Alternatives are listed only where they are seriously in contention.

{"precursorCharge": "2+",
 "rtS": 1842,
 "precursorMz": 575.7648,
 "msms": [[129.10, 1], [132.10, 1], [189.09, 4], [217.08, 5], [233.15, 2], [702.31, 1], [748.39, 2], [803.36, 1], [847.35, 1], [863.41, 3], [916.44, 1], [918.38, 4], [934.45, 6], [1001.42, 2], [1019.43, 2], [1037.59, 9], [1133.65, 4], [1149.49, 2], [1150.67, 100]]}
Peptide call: SEADSDKNATI, 0.99
PTMs: none | Formula: C45H75N13O22 | Theoretical neutral mass: 1149.5150 Da | Mass error: +0.1 ppm | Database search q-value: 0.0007 | Taxon: Homo sapiens | Measured neutral mass: 1149.515 Da
Annotated peaks: {"y1": 132.10, "y2": 233.15, "y7": 748.39, "y8": 863.41, "y9": 934.45, "b2": 217.08, "b8": 847.35, "b9": 918.38, "b10": 1019.43, "y9-H2O": 916.44, "b10-H2O": 1001.42, "a2": 189.09}

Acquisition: The sample comes from Homo sapiens. Which protease was used? None; the peptides were measured undigested. Mass spectrometer: Q Exactive HF.